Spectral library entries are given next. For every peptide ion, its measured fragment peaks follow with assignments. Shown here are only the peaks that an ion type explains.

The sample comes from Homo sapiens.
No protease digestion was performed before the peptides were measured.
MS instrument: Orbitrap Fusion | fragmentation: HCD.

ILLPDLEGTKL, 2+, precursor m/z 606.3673
86.096: 54 <Imm-L/I>
132.102: 3 <y1>
185.092: 4 <internal-PD-CO>
199.181: 64 <a2>
201.124: 4 <internal-DL-CO>
213.087: 20 <internal-PD>
227.176: 81 <b2>
229.119: 3 <internal-DL>
230.150: 3 <internal-TK>
243.134: 3 <internal-LE>
260.197: 10 <y2>
326.171: 12 <internal-LPD>
340.260: 22 <b3>
418.266: 7 <y4>
436.740: 11 <y8 2+>
455.215: 6 <internal-PDLE>
493.283: 20 <y9 2+>
529.299: 4 <y5-H2O>
540.818: 2 <b10 2+>
547.309: 6 <y5>
613.284: 4 <internal-PDLEGT>
660.394: 8 <y6>
775.421: 5 <y7>
854.463: 6 <y8-H2O>
872.473: 100 <y8>
952.534: 3 <b9>
985.557: 39 <y9>
1098.640: 5 <y10>
1099.643: 5 <y10 iso1>
Chance of being right: 99%

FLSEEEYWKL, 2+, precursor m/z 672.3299
102.055: 3 <Imm-E>
120.080: 100 <Imm-F>
132.102: 4 <y1>
136.075: 9 <Imm-Y>
159.091: 8 <Imm-W>
189.087: 5 <internal-SE-CO>
217.082: 10 <internal-SE>
233.165: 55 <a2>
241.082: 4 <internal-EE-H2O>
259.092: 8 <internal-EE>
260.197: 16 <y2>
261.160: 23 <b2>
315.182: 11 <internal-WK>
346.125: 6 <internal-SEE>
348.191: 4 <b3>
350.150: 3 <internal-YW>
446.276: 9 <y3>
475.166: 6 <internal-SEEE>
606.783: 14 <b9 2+>
609.339: 6 <y4>
663.324: 10 <precursor-H2O 2+>
738.382: 5 <y5>
867.423: 7 <y6>
898.378: 4 <b7>
996.470: 6 <y7>
1083.498: 67 <y8>
1196.581: 4 <y9>
Chance of being right: 99%